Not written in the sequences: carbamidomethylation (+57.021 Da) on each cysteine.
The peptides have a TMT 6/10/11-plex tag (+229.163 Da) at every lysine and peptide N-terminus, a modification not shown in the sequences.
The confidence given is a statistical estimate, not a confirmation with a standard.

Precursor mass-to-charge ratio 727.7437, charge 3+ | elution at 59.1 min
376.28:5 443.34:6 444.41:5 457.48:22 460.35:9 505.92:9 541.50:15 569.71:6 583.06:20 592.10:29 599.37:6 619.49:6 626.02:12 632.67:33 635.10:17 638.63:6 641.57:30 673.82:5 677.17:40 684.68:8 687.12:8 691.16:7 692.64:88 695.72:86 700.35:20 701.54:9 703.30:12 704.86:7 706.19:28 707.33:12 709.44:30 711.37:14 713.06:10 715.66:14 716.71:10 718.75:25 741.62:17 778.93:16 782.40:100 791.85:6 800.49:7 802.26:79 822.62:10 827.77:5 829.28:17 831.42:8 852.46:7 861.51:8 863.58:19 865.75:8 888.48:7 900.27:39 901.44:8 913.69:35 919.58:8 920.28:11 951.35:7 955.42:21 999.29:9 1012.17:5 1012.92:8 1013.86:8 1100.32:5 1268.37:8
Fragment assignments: y5 (599.37), y6 +T (700.35), y7 +E (829.28), y8 +A (900.27), y9 +V (999.29), y10 +T (1100.32), y12++ +PA (635.10), b5 (800.49), b6 +L (913.69), b6++ (457.48), b7++ +P (505.92), b8++ +A (541.50), b9++ +T (592.10), b10++ +V (641.57), b11++ +A (677.17), b12++ +E (741.62), b13++ +T (791.85), b15++ +QQ (920.28), b16++ +A (955.42), b5-H2O (782.40), b9-H2O++ (583.06), y6 13C (701.54), y8 13C (901.44)
Ranked matches:
#1 REATLLPATVAETQQAPR (99%)
PTMs: only the fixed ones
Chemical formula: C91[13C]4H162N27[15N]O30
Calculated monoisotopic mass: 2180.2116 Da
Error: -1.1 ppm
Share of listed intensity explained: 43%
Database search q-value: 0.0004
Protein match: Protein Shroom3 (SHROOM3, Q8TF72)
Neutral mass: 2180.209 Da

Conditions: The sample was taken from Homo sapiens. Experimental condition: run type: fraction series; material: hiPSC-derived pancreatic endocrine cells and adult pancreatic islets (mixed in TMT pool); extract: basic pH reversed-phase peptide fraction. Proteins were subjected to digestion with trypsin. Which instrument and fragmentation? Orbitrap Fusion and CID. Low-resolution MS/MS; allow 0.5 m/z on fragment masses.